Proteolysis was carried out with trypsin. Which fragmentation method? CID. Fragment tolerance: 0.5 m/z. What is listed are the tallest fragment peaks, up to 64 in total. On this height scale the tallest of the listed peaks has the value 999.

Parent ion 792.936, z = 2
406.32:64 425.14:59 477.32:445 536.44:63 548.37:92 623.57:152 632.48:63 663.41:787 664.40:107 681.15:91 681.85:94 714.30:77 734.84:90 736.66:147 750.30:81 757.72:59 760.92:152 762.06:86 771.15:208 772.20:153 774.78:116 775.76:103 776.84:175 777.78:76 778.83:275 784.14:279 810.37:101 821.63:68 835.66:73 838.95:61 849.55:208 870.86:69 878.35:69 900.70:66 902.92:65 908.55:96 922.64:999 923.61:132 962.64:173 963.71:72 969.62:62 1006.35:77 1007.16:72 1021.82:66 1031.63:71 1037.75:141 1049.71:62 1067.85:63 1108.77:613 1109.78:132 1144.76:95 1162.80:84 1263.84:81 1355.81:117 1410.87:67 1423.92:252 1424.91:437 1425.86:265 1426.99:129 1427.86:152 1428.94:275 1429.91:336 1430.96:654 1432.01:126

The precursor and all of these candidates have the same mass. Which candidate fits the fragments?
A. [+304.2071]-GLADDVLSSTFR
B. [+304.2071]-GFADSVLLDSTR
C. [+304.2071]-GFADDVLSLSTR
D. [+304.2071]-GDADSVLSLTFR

[+304.2071]-GDADSVLSLTFR, candidate D.

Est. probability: 0.99
Assignments:
mz,ion
406.32,y3-NH3
477.32,b2
536.44,y4
548.37,b3
623.57,y5
663.41,b4
664.40,b4 iso1
736.66,y6
750.30,b5
784.14,prec-H2O 2+
821.63,a6
835.66,y7
849.55,b6
922.64,y8
923.61,y8 iso1
962.64,b7
963.71,b7 iso1
1031.63,b8-H2O
1037.75,y9
1049.71,b8
1108.77,y10
1109.78,y10 iso1
1144.76,b9-H2O
1162.80,b9
1263.84,b10
1410.87,b11